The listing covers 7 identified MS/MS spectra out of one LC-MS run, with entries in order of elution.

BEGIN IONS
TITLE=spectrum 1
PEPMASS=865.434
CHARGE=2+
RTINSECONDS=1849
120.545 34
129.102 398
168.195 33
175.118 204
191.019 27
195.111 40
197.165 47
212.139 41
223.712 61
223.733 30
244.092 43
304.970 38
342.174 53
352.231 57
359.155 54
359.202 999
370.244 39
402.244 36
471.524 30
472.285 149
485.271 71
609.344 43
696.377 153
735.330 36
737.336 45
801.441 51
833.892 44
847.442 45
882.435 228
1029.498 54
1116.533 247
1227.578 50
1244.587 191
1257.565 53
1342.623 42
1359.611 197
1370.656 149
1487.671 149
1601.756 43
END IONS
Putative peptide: KIQDQSFGESHIPSR as its M+1 isotope
Conf.: confident, 99%
Also possible: none in contention
Formula: C74H117N23O25; Source protein: Phosphatase and actin regulator 4 (Phactr4, Q501J7); Precursor neutral mass: 1728.853 Da (M+1 peak)
Peak identities: 175.118 y1; 359.202 y3; 472.285 y4; 609.344 y5; 696.377 y6; 882.435 y8; 1029.498 y9; 1116.533 y10; 1244.587 y11; 1359.611 y12; 1487.671 y13; 370.244 b3; 485.271 b4; 847.442 b7; 1257.565 b11; 1370.656 b12; 342.174 y3-NH3; 1227.578 y11-NH3; 1342.623 y12-NH3; 735.330 y13-H2O++; 352.231 b3-H2O; 244.092 int QD

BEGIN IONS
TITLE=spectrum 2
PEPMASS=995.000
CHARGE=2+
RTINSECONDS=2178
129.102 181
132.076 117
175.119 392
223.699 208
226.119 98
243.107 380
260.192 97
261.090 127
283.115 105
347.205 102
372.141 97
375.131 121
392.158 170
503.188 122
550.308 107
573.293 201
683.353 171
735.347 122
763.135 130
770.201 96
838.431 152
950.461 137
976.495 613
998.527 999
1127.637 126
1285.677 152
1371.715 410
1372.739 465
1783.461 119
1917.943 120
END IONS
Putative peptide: MENQLSASKPTGGLPETAR as its M+2 isotope
Conf.: probable, 90%
Also possible: none in contention
Formula: C82H139N25O30S; Source protein: Microtubule-actin cross-linking factor 1, isoforms 6/7 (Macf1, Q69ZZ9); Precursor neutral mass: 1987.985 Da (M+2 peak)
Peak identities: 175.119 y1; 347.205 y3; 573.293 y5; 998.527 y10; 1371.715 y14; 261.090 b2; 375.131 b3; 503.188 b4

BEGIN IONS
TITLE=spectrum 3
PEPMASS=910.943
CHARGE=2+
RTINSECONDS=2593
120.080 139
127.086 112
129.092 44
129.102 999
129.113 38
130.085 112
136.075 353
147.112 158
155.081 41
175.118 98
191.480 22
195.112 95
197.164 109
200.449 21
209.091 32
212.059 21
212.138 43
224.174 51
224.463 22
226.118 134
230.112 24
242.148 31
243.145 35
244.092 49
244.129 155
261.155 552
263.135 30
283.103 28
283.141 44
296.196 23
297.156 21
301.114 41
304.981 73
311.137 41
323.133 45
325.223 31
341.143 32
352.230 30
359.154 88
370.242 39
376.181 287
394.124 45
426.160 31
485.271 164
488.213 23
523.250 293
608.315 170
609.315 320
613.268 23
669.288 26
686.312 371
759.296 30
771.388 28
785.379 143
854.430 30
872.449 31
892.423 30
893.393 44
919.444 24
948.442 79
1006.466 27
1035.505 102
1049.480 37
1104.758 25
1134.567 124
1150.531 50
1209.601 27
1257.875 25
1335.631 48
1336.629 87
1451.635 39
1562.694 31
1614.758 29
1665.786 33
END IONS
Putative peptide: KIQDGQTTYVYFDNK as its M+1 isotope
Conf.: confident, 99%
Also possible: none in contention
Formula: C82H122N20O27; Source protein: Junctional adhesion molecule C (Jam3, Q9D8B7); Precursor neutral mass: 1819.871 Da (M+1 peak)
Peak identities: 147.112 y1; 261.155 y2; 376.181 y3; 523.250 y4; 686.312 y5; 785.379 y6; 948.442 y7; 1049.480 y8; 1150.531 y9; 1335.631 y11; 370.242 b3; 485.271 b4; 771.388 b7; 872.449 b8; 1035.505 b9; 1134.567 b10; 129.102 y1-H2O; 130.085 y1-NH3; 243.145 y2-H2O; 244.129 y2-NH3; 359.154 y3-NH3; 669.288 y5-NH3; 224.174 b2-H2O; 352.230 b3-H2O; 854.430 b8-H2O; 230.112 int QT; 242.148 int IQ; 244.092 int QD; 283.141 int YF-CO; 301.114 int QDG; 311.137 int YF; 120.080 imm F; 136.075 imm Y; 1336.629 y11 13C

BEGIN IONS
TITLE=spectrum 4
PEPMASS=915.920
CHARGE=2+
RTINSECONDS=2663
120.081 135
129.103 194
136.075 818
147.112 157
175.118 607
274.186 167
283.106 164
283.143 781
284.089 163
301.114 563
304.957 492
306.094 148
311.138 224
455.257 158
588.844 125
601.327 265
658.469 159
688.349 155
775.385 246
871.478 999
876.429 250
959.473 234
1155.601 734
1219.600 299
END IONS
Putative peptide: YFQGDPVM[Oxidation]TSSPTEVR as its M+1 isotope
Conf.: confident, 98%
Also possible: none in contention
Formula: C79H120N20O28S; Source protein: Predicted gene 45194 (Gm45194, A0A140LJG2); Precursor neutral mass: 1829.825 Da (M+1 peak)
Peak identities: 175.118 y1; 274.186 y2; 601.327 y5; 688.349 y6; 775.385 y7; 876.429 y8; 1219.600 y11; 311.138 b2; 959.473 y9-CH4SO; 1155.601 y11-CH4SO; 283.143 a2; 301.114 int QGD; 120.081 imm F; 136.075 imm Y

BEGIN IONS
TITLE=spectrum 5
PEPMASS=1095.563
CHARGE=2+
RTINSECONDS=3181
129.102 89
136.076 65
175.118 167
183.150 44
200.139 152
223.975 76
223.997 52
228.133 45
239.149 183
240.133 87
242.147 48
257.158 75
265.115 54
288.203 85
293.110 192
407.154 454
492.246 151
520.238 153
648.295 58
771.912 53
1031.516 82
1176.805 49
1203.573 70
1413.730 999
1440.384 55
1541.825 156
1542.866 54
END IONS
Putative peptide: YENIQKPLNSIQENTELR as its M+1 isotope
Conf.: probable, 90%
Also possible: none in contention
Formula: C94H153N27O33; Source protein: Kinesin-like protein KIF11 (Kif11, Q6P9P6); Precursor neutral mass: 2189.111 Da (M+1 peak)
Peak identities: 175.118 y1; 288.203 y2; 1413.730 y12; 1541.825 y13; 293.110 b2; 407.154 b3; 520.238 b4; 648.295 b5; 265.115 a2; 492.246 a4; 200.139 int NI-CO; 228.133 int NI; 242.147 int IQ; 257.158 int QK; 136.076 imm Y

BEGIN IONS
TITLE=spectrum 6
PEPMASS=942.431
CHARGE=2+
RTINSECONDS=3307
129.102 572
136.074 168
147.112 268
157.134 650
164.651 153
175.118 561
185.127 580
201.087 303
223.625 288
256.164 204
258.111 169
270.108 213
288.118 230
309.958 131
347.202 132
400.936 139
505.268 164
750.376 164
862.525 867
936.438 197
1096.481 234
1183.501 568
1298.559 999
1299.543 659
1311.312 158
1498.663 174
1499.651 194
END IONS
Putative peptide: AIAESLN[Deamidated]SC[Carbamidomethyl]WSSAASATR as its M+1 isotope
Conf.: probable, 90%
Also possible: none in contention
Formula: C77H123N23O30S; Source protein: BRCA1-A complex subunit RAP80 (Uimc1, Q5U5Q9); Precursor neutral mass: 1882.847 Da (M+1 peak)
Peak identities: 175.118 y1; 347.202 y3; 505.268 y5; 750.376 y8; 936.438 y9; 1096.481 y10; 1183.501 y11; 1298.559 y12; 1498.663 y14; 185.127 b2; 256.164 b3; 157.134 a2; 201.087 int AE; 270.108 int AES-H2O; 288.118 int AES

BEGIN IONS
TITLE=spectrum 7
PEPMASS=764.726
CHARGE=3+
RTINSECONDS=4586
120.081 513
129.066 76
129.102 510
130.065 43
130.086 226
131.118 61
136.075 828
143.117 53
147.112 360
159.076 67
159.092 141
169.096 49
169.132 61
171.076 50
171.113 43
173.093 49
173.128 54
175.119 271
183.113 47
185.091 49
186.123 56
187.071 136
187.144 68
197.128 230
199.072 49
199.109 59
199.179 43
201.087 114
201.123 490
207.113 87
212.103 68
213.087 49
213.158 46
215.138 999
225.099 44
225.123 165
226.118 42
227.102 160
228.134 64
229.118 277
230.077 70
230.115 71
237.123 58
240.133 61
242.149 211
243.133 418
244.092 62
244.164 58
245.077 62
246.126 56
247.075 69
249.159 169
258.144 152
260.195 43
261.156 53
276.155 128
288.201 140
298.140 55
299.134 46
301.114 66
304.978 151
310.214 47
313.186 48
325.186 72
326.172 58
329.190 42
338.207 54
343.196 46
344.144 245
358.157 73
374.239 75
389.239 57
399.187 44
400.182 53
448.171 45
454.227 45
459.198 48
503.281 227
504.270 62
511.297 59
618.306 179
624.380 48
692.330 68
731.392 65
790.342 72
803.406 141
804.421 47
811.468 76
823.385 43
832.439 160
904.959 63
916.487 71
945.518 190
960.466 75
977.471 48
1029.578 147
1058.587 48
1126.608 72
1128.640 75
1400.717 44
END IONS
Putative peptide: EILQTYGYEHILTLN[Deamidated]NLEK
Conf.: probable, 90%
Also possible: EILQTYGYEHILTLNN[Deamidated]LEK, unlikely, 10%
Formula: C104H162N24O34; Source protein: Vacuolar protein sorting-associated protein 33A (Vps33a, Q9D2N9); Precursor neutral mass: 2291.156 Da
Peak identities (top candidate): 147.112 y1; 276.155 y2; 389.239 y3; 503.281 y4; 618.306 y5; 731.392 y6; 832.439 y7; 945.518 y8; 904.959 y15++; 243.133 b2; 129.102 y1-H2O; 130.086 y1-NH3; 258.144 y2-H2O; 960.466 y16-NH3++; 225.123 b2-H2O; 338.207 b3-H2O; 215.138 a2; 325.186 int LQT-H2O; 343.196 int LQT; 136.075 imm Y

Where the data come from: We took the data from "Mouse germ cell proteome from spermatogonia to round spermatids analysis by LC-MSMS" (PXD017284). Source species: Mus musculus. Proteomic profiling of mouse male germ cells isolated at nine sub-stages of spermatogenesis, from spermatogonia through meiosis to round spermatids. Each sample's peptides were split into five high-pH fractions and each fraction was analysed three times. Sample conditions: material: male germ cells; fraction: fraction 2. Digested with trypsin. Recorded with HCD fragmentation (instrument: Q Exactive HF).